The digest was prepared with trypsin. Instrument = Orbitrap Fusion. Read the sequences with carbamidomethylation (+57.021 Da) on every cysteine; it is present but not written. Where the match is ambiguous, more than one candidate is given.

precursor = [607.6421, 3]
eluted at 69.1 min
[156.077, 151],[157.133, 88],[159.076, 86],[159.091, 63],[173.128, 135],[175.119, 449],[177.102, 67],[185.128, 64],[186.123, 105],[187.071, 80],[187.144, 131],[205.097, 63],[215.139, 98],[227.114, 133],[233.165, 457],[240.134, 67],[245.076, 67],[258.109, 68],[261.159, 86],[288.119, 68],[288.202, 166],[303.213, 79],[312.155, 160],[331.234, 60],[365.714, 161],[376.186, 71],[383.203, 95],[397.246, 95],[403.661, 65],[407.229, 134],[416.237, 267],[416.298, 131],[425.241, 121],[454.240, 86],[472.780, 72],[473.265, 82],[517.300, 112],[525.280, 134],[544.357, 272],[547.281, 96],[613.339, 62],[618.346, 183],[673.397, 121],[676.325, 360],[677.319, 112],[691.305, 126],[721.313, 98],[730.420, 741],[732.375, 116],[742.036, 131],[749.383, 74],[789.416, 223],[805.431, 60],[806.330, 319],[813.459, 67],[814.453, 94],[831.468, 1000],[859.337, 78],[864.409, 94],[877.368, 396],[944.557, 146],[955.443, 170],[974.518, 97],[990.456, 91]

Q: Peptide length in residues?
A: Residue count: 17.

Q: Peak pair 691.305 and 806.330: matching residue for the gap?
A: The peaks are 115.025 apart, matching aspartate (D) with residue mass 115.027.

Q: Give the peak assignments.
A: y1 +R = 175.119, y2 +I = 288.202, y3 +K = 416.298, y4 +Q = 544.357, y5 +E = 673.397, y6 +G = 730.420, y6++ = 365.714, y7 +T = 831.468, y7++ = 416.237, y8 +L = 944.557, y8++ = 472.780, y13++ = 732.375, b7 = 691.305, b8 +D = 806.330, b9 +A = 877.368, b10 +L = 990.456, y7-H2O = 813.459, y7-H2O++ = 407.229, AL-CO internal = 157.133, TG internal = 159.076, GF-CO internal = 177.102, AL internal = 185.128, GK internal = 186.123, DA internal = 187.071, LT-CO internal = 187.144, GF internal = 205.097, LT internal = 215.139, ED internal = 245.076, EQ internal = 258.109, TGE internal = 288.119

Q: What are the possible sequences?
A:
- DGGKGFEDALTGEQKIR, probability 99%
Another precursor seems to contribute: FIDESVAAGVAH, 2+, precursor 608.30. Ions: y1 = 156.077, y2 = 227.114, b2 = 261.159, b3 = 376.186, y4 = 383.203, y5 = 454.240, y6 = 525.280, y10 = 955.443